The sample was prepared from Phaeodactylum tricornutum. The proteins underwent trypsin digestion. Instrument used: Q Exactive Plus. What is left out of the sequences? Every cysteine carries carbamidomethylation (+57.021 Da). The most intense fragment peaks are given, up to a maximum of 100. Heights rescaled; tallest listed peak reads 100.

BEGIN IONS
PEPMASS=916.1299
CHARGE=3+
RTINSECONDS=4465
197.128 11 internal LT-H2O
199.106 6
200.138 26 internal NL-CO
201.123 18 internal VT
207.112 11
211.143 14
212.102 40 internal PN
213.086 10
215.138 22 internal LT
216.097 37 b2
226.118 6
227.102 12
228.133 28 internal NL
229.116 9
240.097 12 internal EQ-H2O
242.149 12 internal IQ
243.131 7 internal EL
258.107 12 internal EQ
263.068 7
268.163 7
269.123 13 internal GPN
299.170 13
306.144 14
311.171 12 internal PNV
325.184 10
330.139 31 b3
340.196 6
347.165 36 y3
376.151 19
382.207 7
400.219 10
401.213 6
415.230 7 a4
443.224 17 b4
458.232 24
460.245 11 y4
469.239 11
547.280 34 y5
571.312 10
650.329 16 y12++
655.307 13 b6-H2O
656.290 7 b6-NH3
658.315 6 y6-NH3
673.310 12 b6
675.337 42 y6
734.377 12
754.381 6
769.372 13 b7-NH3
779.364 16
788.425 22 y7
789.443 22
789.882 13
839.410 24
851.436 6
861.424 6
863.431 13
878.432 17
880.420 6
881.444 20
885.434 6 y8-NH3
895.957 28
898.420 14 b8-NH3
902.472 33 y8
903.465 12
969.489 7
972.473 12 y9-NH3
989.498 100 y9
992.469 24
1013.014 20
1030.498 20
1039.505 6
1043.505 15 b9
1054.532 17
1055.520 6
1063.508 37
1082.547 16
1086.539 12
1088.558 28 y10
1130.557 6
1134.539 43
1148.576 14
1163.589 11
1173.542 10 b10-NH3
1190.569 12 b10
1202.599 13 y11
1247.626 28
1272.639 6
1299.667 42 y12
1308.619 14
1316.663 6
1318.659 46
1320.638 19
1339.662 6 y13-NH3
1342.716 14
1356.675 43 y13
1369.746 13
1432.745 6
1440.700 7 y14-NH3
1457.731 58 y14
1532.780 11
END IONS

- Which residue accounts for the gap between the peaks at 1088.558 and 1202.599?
  The residue matching the gap of 114.041 is asparagine (N), residue mass 114.043.

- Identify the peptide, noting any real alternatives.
    TNNLTELEQFVTGPNVSNIQSIGDR: 99%

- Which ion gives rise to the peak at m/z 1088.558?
  At m/z 1088.558 the ion is y10, which denotes the last 10 residues (VSNIQSIGDR), charge 1+.